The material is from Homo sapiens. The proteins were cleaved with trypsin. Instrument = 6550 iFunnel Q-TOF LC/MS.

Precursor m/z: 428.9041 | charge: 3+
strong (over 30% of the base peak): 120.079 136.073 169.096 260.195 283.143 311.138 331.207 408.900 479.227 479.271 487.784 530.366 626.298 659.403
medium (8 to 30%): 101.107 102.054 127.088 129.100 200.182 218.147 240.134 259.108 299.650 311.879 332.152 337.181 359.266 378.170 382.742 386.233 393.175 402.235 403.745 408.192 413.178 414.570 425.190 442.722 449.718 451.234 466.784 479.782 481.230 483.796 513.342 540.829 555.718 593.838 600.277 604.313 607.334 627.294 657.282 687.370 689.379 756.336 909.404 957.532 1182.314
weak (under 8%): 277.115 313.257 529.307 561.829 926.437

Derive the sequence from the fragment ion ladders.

Precursor: m/z 428.9041; charge: 3+; neutral mass: 1283.690 Da.

y series read C-terminus first; origin at water plus a proton (19.018):
y2 260.195: +241.177 = a gap consistent with K + L/I
y3 359.266: +99.071 = V
y4 530.366: +171.100 = K(+43.01)
y5 659.403: +129.037 = E
Interval from the last y ion to the full peptide (MH+): 625.29 = a gap, left open

b series, reading in from the N-terminus, initial value a proton (1.007):
b2 311.138: +310.131 = a gap consistent with F + Y
b3 408.192: +97.054 = P
b4 479.227: +71.035 = A
b5 626.298: +147.071 = F
b7 926.437: +300.139 = a gap consistent with H + Y, or N + W
MH+ - H2O - last b ion: 340.25 = a gap, left open

Reading, N- to C-terminus: <310.131>PAFEK(carb)V<241.177> (unresolved stretches are given as masses).

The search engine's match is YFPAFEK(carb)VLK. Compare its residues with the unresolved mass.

310.131 = YF (calculated 310.132)
241.177 = LK (calculated 241.179)
Total: 1283.691 Da calculated, 1283.690 Da from the precursor.

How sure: very likely
Peak annotations:
mz,ion
101.107,imm(K)
102.054,imm(E)
120.079,imm(F)
136.073,imm(Y)
169.096,internal PA
259.108,internal FE-H2O
260.195,y2
277.115,internal FE
283.143,a2
311.138,b2
359.266,y3
403.745,y6^2
408.192,b3
451.234,a4
479.227,b4
479.271,y8-NH3^2
487.784,y8^2
513.342,y4-NH3
530.366,y4
626.298,b5
659.403,y5
909.404,b7-NH3
926.437,b7
957.532,y8-NH3